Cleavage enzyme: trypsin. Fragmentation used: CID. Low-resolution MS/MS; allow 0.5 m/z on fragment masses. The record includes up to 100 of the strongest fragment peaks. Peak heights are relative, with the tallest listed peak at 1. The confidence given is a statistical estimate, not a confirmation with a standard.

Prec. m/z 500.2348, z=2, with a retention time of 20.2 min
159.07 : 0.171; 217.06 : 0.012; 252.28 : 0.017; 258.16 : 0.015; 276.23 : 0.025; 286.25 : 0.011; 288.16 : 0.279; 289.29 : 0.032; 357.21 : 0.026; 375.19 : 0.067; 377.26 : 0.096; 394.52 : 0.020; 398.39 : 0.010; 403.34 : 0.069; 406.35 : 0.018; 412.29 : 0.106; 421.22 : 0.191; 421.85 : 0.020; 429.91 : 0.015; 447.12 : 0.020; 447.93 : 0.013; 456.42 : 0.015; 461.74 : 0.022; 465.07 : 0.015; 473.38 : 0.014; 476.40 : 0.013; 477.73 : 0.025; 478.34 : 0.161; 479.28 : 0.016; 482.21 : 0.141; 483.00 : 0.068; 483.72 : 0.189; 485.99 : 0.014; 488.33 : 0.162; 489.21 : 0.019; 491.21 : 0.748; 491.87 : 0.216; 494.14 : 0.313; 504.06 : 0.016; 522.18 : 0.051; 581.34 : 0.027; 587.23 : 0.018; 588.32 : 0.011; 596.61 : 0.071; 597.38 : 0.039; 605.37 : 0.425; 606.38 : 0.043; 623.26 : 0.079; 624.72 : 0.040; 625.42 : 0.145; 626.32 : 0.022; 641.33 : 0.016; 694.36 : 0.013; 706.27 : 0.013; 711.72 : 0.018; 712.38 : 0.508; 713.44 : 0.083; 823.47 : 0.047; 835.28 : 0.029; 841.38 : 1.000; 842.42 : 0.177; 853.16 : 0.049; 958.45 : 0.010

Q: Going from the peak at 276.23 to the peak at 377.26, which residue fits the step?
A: The peaks are 101.03 apart, matching threonine (T) with residue mass 101.05.

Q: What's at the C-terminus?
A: The residue is lysine (K).

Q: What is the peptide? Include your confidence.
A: SAESFTTEK - 0.99

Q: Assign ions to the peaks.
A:
276.23,y2
377.26,y3
478.34,y4
625.42,y5
712.38,y6
841.38,y7
421.22,y7²⁺
159.07,b2
288.16,b3
375.19,b4
522.18,b5
623.26,b6
823.47,y7-H2O
412.29,y7-H2O²⁺
357.21,b4-H2O
605.37,b6-H2O
835.28,b8-H2O
491.21,precursor-H2O²⁺
479.28,y4 iso1
606.38,b6-H2O iso1
626.32,y5 iso1
713.44,y6 iso1
842.42,y7 iso1

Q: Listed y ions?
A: y2, y3, y4, y5, y6 and y7.

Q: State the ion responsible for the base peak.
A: The signal at m/z 841.38 is annotated y7: the last 7 residues (ESFTTEK), charge 1+.

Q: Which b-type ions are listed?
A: b2, b3, b4, b5 and b6.

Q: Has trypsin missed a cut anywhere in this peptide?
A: No, none.